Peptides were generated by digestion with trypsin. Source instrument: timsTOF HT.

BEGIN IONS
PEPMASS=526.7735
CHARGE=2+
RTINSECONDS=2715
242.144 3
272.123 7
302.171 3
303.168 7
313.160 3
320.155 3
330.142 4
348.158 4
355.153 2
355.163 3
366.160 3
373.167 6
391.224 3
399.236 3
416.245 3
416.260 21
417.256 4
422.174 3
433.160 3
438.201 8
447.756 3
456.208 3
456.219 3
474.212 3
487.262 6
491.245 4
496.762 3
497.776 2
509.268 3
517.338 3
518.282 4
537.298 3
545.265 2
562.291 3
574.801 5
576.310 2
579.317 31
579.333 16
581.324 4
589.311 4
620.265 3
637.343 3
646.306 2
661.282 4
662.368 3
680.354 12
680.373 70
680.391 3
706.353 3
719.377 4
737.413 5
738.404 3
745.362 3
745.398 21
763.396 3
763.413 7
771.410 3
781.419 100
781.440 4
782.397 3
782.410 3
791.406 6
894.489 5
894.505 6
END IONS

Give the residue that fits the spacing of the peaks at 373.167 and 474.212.
Gap: 101.045 | Match: threonine (T) | Residue mass: 101.048

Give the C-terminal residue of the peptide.
It is arginine (R).

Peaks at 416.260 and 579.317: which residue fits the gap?
With a residue mass of 163.063, tyrosine (Y) matches the gap of 163.057.

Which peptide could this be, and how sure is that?
[+43.0058]-DITTYLQR
ID confidence: highly likely
Alternatives: none found

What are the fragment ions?
- y6, 781.419
- y5, 680.373
- y4, 579.317
- y3, 416.260
- b2, 272.123
- y6-H2O, 763.413
- b3, 373.167
- y7, 894.505
- y3-NH3, 399.236
- b4-H2O, 456.208
- y4-NH3, 562.291
- y5-H2O, 662.368
- y7++, 447.756
- b3-H2O, 355.163
- b4, 474.212